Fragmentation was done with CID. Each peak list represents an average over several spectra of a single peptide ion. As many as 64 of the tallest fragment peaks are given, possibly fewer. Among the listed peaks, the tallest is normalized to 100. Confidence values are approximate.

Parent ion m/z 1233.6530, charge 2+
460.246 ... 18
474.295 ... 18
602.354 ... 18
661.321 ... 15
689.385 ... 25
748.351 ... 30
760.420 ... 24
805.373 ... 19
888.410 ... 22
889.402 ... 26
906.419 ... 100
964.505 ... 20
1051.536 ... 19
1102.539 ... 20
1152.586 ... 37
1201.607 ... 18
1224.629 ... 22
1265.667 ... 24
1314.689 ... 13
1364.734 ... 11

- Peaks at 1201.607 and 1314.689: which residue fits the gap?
  A gap of 113.082 fits leucine or isoleucine (L/I), residue mass 113.084.

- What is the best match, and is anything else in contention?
  AAFVASNSGTPVVITSGFASQSIVR
Chance of being right: 0.99

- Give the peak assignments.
  906.419 b(10), 1152.586 y(11), 748.351 b(8), 689.385 y(6), 760.420 y(7), 1265.667 y(12), 888.410 b(10)-18, 1224.629 precursor-18^2+, 1102.539 b(12), 964.505 y(9), 805.373 b(9), 1051.536 y(10), 474.295 y(4), 602.354 y(5), 1201.607 b(13), 460.246 b(5), 661.321 b(7), 1314.689 b(14), 1364.734 y(13)

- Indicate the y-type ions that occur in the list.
  y4, y5, y6, y7, y9, y10, y11, y12 and y13.

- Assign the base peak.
  That peak, m/z 906.419, is b(10): the first 10 residues (AAFVASNSGT), charge 1+.

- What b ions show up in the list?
  b5, b7, b8, b9, b10, b12, b13 and b14.

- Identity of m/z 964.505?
  Assignment for m/z 964.505: y(9), i.e. the last 9 residues (GFASQSIVR), charge 1+.